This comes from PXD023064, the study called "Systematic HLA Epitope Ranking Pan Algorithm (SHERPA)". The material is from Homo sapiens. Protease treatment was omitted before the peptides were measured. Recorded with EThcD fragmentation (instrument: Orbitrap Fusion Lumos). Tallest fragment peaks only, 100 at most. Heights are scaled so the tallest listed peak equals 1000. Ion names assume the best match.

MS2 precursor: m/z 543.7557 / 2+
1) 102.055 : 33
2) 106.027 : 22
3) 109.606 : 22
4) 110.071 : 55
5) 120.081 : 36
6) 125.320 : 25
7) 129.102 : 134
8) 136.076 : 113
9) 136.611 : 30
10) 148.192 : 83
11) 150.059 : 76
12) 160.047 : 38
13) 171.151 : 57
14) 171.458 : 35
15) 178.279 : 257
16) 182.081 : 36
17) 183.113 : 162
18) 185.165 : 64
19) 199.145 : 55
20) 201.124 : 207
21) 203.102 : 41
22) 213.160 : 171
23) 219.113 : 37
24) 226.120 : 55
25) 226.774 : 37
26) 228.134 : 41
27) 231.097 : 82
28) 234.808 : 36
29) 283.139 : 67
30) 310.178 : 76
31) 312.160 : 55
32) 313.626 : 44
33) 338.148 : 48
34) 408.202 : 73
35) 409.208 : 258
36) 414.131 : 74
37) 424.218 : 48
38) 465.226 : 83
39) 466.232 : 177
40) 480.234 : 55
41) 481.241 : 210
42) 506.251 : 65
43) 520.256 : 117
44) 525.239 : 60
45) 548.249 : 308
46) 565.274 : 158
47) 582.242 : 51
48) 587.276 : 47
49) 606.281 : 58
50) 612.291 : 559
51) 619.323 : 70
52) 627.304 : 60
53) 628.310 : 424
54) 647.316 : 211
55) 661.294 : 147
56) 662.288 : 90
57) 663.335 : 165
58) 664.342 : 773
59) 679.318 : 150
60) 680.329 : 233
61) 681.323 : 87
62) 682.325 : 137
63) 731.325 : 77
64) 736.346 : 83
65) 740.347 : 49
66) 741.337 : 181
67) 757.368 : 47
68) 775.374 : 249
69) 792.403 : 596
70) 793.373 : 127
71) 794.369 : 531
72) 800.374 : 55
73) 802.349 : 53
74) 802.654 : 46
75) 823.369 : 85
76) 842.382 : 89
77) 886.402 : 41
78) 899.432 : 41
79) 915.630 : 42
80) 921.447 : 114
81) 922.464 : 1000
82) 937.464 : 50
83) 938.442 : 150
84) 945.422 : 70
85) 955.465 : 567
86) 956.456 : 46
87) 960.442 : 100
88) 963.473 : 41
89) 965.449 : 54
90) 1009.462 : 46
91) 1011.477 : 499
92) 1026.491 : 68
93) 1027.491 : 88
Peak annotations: y1 182.081, y2 310.178, y3 424.218, y4 481.241, y5 628.310, z3 408.202, z4 465.226, z5 612.291, z6 741.337, z7 842.382, b5 606.281, c6 680.329, c7 794.369, c8 922.464, z3+H 409.208, z4+H 466.232, b3-H2O 312.160, c6-H 679.318, a1 102.055, a2 201.124, immonium F 120.081, immonium Y 136.076
Peptide candidates:
1. EVTEFGNKY, firm, 99%
Theoretical neutral mass: 1085.5029 Da
Error: -5.6 ppm
Bonds covered: 7 of 8
Protein match: Prostaglandin E synthase 2 (PTGES2, Q9H7Z7)
Protein positions: 201-209
Precursor neutral mass: 1085.497 Da
Residues whose order the peaks leave open: E1-V2